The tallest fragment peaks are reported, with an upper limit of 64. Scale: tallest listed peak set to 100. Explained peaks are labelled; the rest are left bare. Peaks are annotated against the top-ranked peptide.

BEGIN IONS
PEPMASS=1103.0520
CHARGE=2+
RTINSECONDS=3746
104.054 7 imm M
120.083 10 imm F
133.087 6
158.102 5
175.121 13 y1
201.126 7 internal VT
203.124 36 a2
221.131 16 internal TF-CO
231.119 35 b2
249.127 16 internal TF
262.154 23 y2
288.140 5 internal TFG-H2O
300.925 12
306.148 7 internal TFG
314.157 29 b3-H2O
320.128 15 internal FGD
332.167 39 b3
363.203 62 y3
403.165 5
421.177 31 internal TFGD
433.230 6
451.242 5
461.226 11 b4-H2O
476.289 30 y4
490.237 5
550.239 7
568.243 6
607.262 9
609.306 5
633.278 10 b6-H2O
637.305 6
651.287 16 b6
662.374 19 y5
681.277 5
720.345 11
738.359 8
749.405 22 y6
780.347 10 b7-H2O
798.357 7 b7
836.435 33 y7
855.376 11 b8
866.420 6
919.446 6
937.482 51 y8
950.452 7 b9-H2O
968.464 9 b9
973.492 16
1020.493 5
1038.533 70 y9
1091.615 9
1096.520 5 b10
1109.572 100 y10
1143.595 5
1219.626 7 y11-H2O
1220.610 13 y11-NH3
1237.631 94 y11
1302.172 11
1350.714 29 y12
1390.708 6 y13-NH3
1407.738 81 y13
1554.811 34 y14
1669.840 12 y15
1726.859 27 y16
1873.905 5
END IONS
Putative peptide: MVTFGDFGLQATTSSWITSR (almost certain)
Modifications: none; Formula: C98H149N25O31S; Calculated mass: 2204.0572 Da; Matched intensity: 87%; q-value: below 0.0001; Taxon: Leuconostoc gelidum; Order not fixed by the main ion series: M1-V2

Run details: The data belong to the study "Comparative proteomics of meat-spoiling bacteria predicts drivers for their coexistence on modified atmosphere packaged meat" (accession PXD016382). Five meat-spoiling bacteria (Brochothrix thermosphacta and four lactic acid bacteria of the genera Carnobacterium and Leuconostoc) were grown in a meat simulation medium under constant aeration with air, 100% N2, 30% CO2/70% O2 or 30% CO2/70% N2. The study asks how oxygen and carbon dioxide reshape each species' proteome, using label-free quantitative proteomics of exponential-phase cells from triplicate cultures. Digestion of the proteins employed trypsin. The mass spectrometer used was Q Exactive HF-X, with HCD as the fragmentation method.